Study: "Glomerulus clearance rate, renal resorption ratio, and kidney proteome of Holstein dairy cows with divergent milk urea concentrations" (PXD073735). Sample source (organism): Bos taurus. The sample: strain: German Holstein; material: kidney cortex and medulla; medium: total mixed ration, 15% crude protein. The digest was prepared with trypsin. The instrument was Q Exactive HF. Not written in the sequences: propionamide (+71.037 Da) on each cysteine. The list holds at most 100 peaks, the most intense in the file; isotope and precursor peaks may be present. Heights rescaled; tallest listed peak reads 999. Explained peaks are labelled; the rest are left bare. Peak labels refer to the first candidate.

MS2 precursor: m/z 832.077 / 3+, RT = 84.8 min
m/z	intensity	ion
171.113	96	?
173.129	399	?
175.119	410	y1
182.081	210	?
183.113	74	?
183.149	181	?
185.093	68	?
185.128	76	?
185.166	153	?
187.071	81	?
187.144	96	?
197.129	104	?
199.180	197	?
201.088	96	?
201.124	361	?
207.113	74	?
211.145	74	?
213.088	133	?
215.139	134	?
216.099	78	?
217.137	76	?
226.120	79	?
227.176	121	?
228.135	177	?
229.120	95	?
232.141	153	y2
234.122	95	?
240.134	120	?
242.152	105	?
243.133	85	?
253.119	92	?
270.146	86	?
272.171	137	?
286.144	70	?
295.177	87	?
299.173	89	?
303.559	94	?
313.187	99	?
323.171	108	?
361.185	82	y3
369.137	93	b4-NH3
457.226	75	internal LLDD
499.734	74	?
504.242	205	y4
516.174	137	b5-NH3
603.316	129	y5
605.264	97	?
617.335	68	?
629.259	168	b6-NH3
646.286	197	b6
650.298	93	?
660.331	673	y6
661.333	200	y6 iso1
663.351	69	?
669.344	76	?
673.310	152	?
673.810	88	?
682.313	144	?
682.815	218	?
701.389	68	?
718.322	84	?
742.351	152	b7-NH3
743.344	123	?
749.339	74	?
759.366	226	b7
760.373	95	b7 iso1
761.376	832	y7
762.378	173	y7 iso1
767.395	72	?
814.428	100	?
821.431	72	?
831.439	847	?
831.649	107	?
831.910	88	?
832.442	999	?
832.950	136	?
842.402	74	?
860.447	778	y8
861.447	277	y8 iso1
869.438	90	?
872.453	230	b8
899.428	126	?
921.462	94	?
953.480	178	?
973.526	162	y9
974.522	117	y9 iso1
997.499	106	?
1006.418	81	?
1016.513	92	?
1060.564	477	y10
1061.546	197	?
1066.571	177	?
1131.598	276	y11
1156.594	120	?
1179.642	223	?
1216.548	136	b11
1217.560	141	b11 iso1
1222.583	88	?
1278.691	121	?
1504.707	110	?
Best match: QAADM(+15.99)ILLDDNFASIVTGVE(+14.02)EGR
Confidence: 80%
Other possibilities: QAADM(+15.99)ILLDDNFASIVTGVEE(+14.02)GR, 5%
Positional isomers that this scan does not fully resolve.
Precursor neutral mass: 2493.209 Da